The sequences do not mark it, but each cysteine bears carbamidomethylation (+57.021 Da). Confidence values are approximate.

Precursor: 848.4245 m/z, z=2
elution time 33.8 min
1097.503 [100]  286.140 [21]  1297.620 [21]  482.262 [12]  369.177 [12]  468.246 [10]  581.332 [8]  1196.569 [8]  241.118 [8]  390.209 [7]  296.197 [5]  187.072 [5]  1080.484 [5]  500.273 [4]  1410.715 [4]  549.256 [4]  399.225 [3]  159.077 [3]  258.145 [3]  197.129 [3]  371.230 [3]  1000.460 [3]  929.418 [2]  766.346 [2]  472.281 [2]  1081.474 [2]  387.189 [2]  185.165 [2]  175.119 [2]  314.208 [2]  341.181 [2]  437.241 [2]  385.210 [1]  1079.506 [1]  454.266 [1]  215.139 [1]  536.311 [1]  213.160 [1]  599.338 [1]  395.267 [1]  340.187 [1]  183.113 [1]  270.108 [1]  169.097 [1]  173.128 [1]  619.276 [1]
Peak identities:
m/z 185.165: int VL-CO
m/z 213.160: int VL
m/z 296.197: int TVL-H2O
m/z 314.208: int TVL
m/z 371.230: a4
m/z 399.225: b4
m/z 472.281: a5
m/z 482.262: b5-H2O
m/z 500.273: b5
m/z 549.256: y9++
m/z 581.332: b6-H2O
m/z 599.338: b6
m/z 1080.484: y9-NH3
m/z 1097.503: y9
m/z 1196.569: y10
m/z 1297.620: y11
Peptide matches:
#1 VVAETVLYDESDDIK (0.60)
Neutral mass: 1694.834 Da

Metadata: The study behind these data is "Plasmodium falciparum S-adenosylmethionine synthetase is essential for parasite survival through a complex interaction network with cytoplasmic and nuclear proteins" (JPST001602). Conditions of this sample: organism: Plasmodium falciparum; strain: NF54; extract: streptavidin pull-down of biotinylated proteins; method: nanoLC-MS/MS Orbitrap Exploris 480 DDA positive mode. Protease used: trypsin. The technique used to fragment the peptides was HCD.